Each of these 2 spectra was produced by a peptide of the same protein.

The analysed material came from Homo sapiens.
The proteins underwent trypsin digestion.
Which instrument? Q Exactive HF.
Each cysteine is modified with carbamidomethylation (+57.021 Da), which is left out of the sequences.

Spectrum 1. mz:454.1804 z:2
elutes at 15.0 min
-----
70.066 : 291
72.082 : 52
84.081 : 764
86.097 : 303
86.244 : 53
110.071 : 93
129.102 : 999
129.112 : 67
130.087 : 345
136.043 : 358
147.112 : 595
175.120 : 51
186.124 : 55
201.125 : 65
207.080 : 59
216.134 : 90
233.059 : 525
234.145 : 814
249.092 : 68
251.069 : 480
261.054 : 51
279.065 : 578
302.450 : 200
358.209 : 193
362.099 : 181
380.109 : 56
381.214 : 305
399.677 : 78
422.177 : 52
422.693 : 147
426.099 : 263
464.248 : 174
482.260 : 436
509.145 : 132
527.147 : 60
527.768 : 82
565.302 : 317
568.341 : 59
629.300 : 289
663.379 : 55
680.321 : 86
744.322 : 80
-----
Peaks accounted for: [(147.112, "y1 +K"), (234.145, "y2 +S"), (381.214, "y3 +F"), (482.260, "y4 +T"), (629.300, "y5 +M(+15.99)"), (744.322, "y6 +D"), (279.065, "b2 +M(+31.99)D"), (426.099, "b3 +M(+15.99)"), (527.147, "b4 +T"), (129.102, "y1-H2O"), (130.087, "y1-NH3"), (216.134, "y2-H2O"), (464.248, "y4-H2O"), (680.321, "y6-CH4SO"), (261.054, "b2-H2O"), (362.099, "b3-CH4SO"), (136.043, "a1"), (251.069, "a2"), (422.177, "prec-CH4SO(2+)"), (249.092, "internal-M(+15.99)T"), (84.081, "Imm-K-NH3")]
Proposed peptide: M(+31.99)DM(+15.99)TFSK
Confidence: 0.90

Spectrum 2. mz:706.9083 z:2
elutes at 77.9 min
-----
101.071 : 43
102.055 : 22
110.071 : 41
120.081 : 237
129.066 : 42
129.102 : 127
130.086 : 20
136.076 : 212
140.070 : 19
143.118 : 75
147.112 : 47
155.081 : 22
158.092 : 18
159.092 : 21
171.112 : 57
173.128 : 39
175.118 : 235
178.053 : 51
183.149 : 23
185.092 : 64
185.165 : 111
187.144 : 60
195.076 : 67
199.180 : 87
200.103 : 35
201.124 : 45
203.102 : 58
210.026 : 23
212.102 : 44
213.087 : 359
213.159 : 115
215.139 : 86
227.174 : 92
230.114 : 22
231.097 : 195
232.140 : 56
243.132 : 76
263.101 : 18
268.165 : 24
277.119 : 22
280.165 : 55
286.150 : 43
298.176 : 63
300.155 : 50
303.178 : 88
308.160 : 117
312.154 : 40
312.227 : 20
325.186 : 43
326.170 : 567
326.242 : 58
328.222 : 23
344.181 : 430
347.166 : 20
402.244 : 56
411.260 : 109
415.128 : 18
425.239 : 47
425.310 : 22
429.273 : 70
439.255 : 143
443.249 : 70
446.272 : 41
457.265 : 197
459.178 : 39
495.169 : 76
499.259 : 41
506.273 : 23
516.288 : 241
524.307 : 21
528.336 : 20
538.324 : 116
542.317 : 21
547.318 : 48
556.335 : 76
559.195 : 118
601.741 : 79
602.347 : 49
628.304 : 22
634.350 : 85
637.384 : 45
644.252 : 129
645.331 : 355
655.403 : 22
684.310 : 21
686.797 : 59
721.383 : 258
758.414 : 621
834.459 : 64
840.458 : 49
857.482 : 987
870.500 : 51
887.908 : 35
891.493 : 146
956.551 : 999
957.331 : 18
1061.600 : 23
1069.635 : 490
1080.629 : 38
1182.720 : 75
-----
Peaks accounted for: [(175.118, "y1 +R"), (303.178, "y2 +Q"), (402.244, "y3 +V"), (516.288, "y4 +N"), (645.331, "y5 +E"), (758.414, "y6 +L"), (857.482, "y7 +V"), (956.551, "y8 +V"), (1069.635, "y9 +I"), (1182.720, "y10 +I"), (231.097, "b2 +Q(+0.98)T"), (344.181, "b3 +I"), (457.265, "b4 +I"), (556.335, "b5 +V"), (655.403, "b6 +V"), (158.092, "y1-NH3"), (286.150, "y2-NH3"), (499.259, "y4-NH3"), (628.304, "y5-NH3"), (840.458, "y7-NH3"), (213.087, "b2-H2O"), (326.170, "b3-H2O"), (439.255, "b4-H2O"), (538.324, "b5-H2O"), (102.055, "a1"), (203.102, "a2"), (429.273, "a4"), (528.336, "a5"), (185.165, "internal-IV-CO"), (187.144, "internal-TI-CO"), (199.180, "internal-II-CO"), (213.159, "internal-IV"), (215.139, "internal-TI"), (227.174, "internal-II"), (243.132, "internal-LE"), (312.227, "internal-IVV"), (326.242, "internal-IIV"), (328.222, "internal-TII"), (425.310, "internal-IIVV"), (101.071, "Imm-Q")]
Proposed peptide: Q(+0.98)TIIVVLENVQR
Confidence: 0.99

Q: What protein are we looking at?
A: Apolipoprotein B-100 (APOB, P04114).